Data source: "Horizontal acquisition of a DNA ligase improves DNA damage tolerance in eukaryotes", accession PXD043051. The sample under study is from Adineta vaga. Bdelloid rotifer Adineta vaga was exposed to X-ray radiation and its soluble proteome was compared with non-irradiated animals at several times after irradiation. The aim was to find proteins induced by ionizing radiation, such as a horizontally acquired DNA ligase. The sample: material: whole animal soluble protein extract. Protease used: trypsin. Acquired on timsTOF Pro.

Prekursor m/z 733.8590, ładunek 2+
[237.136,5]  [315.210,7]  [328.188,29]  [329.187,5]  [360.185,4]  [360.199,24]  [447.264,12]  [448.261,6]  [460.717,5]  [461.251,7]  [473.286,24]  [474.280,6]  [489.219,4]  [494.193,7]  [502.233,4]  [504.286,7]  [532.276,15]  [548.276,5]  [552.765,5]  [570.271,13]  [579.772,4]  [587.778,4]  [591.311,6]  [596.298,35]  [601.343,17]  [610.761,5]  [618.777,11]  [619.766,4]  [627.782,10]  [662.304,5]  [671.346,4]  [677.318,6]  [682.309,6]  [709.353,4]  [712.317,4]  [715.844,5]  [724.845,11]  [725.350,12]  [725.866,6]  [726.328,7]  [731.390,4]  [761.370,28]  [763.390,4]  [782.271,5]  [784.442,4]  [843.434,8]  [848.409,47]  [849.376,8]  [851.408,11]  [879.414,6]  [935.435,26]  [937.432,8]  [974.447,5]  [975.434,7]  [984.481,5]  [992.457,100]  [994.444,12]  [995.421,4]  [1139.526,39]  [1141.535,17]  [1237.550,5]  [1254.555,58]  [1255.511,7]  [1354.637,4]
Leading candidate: IVDFGSSC[Carbamidomethyl]QIGQR
Conf.: very high
Mods: carbamidomethylation on C8 | Theoretical neutral mass: 1465.6984 Da | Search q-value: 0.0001 | Order not fixed by the main ion series: G11-R13
Peak labels: y3 at 360.20 | y4 at 473.29 | y5 at 601.34 | y6 at 761.37 | y7 at 848.41 | y8 at 935.44 | y9 at 992.46 | y10 at 1139.53 | y10(2+) at 570.27 | y11 at 1254.56 | y11(2+) at 627.78 | y12(2+) at 677.32 | b3 at 328.19 | b5 at 532.28 | b9 at 994.44 | y9-18 at 974.45 | y9-17 at 975.43 | y11-18(2+) at 618.78 | a5 at 504.29 | precursor-18(2+) at 724.85 | precursor-17(2+) at 725.35